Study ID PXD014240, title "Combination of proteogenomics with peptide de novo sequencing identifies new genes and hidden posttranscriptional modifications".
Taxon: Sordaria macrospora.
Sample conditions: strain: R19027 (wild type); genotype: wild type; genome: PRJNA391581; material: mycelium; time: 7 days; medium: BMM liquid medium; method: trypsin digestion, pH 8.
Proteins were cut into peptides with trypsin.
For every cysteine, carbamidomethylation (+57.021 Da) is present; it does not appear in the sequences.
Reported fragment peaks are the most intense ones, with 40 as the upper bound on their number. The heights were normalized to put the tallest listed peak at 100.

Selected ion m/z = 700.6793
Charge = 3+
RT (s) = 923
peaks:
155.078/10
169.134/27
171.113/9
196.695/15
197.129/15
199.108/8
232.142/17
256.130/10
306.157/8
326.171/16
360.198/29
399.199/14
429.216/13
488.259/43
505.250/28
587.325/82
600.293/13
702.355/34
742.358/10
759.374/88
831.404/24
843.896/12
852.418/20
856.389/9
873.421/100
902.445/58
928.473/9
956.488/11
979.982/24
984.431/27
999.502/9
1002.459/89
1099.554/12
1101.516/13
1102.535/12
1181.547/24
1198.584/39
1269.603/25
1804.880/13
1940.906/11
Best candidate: AAGPTPAHQAPVENGDVQQGR
Posterior probability: 0.99
Calculated mass: 2099.0144 Da; Precursor error: +0.8 ppm; Backbone bonds with an ion: 11 of 20; Neutral mass: 2099.016 Da; Stretches of unproven order: A1-Q9, G20-R21
Ions assigned: 169.134 = internal-PV-CO | 171.113 = internal-PT-CO | 197.129 = internal-PV | 199.108 = internal-PT | 232.142 = y2 | 256.130 = internal-GPT | 306.157 = internal-PAH | 326.171 = internal-PVE | 360.198 = y3 | 488.259 = y4 | 505.250 = internal-PAHQA | 587.325 = y5 | 702.355 = y6 | 742.358 = y7-NH3 | 759.374 = y7 | 831.404 = b9 | 856.389 = y8-NH3 | 873.421 = y8 | 902.445 = b10 | 984.431 = y9-H2O | 999.502 = b11 | 1002.459 = y9 | 1101.516 = y10 | 1181.547 = y11-NH3 | 1198.584 = y11 | 1269.603 = y12 | 1940.906 = y19-NH3